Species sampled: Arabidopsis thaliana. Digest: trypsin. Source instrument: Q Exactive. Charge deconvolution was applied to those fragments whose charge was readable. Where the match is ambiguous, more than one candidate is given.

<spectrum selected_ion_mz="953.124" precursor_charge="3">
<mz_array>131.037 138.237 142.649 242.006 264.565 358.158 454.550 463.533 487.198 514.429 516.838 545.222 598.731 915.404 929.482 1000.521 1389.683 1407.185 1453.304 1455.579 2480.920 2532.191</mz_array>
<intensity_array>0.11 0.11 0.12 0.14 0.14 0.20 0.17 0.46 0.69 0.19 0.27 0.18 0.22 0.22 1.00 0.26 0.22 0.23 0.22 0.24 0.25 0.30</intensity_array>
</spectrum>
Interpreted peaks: 929.482 [y9], 1000.521 [y10], 358.158 [b3], 487.198 [b4]
Best match: [Acetyl]-SEVEIENAATIEGNTAADAPVTDAAVEK
Match confidence: toss-up
Observed mass: 2856.350 Da